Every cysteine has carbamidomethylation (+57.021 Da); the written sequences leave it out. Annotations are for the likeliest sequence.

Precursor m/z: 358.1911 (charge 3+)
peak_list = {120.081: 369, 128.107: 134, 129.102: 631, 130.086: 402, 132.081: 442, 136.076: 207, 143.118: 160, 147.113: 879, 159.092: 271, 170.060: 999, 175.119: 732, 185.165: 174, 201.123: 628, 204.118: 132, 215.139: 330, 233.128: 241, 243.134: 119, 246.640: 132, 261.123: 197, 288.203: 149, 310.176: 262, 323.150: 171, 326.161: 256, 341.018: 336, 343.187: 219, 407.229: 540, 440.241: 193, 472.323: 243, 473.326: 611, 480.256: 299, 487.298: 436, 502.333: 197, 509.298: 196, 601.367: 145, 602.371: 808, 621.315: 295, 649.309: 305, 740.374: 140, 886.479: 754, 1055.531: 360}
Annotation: 147.113 y1 +K, 310.176 y2 +Y, 407.229 y3 +P, 204.118 y3^2, 886.479 y7, 343.187 b2 +WR, 440.241 b3 +P, 129.102 y1-18, 130.086 y1-17, 326.161 b2-17, 649.309 b5-17, 480.256 int(RPPE), 136.076 imm Y, 159.092 imm W
Putative peptide: WRPPEPYK
Conf.: almost certain, 99%
Modified residues: none
Molecular formula: C52H73N13O12
Cleavages seen: 6 of 7
Neutral mass: 1071.551 Da

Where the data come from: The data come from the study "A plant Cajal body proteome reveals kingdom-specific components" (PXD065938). Organism: Nicotiana benthamiana. Proteins were digested with trypsin. Fragments with a clear isotope pattern were recalculated as singly charged ions.